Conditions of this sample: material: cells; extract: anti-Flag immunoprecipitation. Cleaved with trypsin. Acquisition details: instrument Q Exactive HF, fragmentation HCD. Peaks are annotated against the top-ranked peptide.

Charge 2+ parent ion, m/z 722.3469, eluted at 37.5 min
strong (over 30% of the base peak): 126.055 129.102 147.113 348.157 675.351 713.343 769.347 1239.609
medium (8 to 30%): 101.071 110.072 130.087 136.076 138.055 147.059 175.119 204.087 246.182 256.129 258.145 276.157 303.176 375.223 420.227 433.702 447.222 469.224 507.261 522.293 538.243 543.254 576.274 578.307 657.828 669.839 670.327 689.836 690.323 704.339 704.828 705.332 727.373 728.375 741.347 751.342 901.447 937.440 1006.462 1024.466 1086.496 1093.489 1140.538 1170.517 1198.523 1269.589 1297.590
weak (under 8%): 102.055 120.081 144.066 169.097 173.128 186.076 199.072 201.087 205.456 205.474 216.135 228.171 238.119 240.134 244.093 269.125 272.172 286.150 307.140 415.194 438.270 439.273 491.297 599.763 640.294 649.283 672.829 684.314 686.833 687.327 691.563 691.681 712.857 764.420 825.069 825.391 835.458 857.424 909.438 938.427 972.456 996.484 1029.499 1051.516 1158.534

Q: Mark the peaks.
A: y1 +K at 147.113; y2 +V at 246.182; y3 +C[+71.0371] at 420.227; y4 +S at 507.261; y6 +PA at 675.351; y8 +PE at 901.447; y10 +GA at 1029.499; y11 +E at 1158.534; y12^2+ +R at 657.828; b2 +ER at 286.150; b3 +E at 415.194; b5 +GA at 543.254; b7 +PE at 769.347; b8^2+ +P at 433.702; b9 +A at 937.440; b9^2+ at 469.224; b10 +S at 1024.466; b11 +C[+71.0371] at 1198.523; b11^2+ at 599.763; b12 +V at 1297.590; y1-H2O at 129.102; y1-NH3 at 130.087; y2-H2O at 228.171; y11-H2O at 1140.538; b2-NH3 at 269.125; b7-H2O at 751.342; b10-H2O at 1006.462; a1 at 102.055; a9 at 909.438; a11 at 1170.517; a12 at 1269.589; precursor-H2O^2+ at 713.343; int(AP) at 169.097; int(PAS-H2O) at 238.119; int(PAS) at 256.129

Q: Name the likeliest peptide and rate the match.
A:
* EREGAPEPASC[+71.0371]VK, 90%

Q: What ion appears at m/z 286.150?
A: The peak at m/z 286.150 is assigned to b2, which represents the first 2 residues (ER), charge 1+.

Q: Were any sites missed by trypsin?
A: Uncut after R2; total 1.